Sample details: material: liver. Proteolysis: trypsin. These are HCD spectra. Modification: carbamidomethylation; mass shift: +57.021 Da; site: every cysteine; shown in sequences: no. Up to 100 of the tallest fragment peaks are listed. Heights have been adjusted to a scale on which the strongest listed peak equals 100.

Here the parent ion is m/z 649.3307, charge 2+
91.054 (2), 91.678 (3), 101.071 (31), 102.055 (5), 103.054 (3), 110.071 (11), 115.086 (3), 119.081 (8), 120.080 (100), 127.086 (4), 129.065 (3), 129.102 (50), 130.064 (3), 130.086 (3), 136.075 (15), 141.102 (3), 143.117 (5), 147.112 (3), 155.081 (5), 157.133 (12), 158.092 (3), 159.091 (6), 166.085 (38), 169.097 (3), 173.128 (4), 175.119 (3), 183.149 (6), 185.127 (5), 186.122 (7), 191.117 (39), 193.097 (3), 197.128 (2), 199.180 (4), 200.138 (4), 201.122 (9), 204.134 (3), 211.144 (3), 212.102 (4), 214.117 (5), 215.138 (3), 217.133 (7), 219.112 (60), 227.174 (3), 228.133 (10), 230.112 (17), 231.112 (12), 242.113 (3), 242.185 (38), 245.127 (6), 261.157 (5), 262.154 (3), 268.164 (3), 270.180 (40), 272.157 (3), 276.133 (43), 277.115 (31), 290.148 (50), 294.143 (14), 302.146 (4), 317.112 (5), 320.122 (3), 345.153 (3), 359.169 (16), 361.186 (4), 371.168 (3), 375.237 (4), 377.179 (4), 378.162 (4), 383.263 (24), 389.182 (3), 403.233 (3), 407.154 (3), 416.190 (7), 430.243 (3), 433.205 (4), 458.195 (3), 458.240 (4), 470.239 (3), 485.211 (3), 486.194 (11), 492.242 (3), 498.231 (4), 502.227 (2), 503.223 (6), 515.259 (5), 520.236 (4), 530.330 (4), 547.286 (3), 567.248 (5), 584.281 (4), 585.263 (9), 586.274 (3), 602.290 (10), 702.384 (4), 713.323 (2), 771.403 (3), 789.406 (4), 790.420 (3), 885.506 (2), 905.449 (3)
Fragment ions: 101.071 is Q immonium; 120.080 is F immonium; 166.085 is y1; 191.117 is a2; 219.112 is b2; 242.113 is int SGP; 262.154 is a3; 272.157 is int AIS; 276.133 is y2-H2O; 277.115 is y2-NH3; 290.148 is b3; 294.143 is y2; 302.146 is int GPF; 359.169 is int PFN; 361.186 is int FNV; 375.237 is a4; 389.182 is int SGPF; 403.233 is b4; 416.190 is int GPFN; 458.240 is int PFNV; 547.286 is b6; 905.449 is b9
Sequence: AFAISGPFNVQF
ID confidence: high
PTMs: none | Mass error: -2.6 ppm | Share of listed intensity explained: 48% | Cleavages seen: 7 of 11 | Observed mass: 1296.647 Da | Peptide ends: one end was not made by the enzyme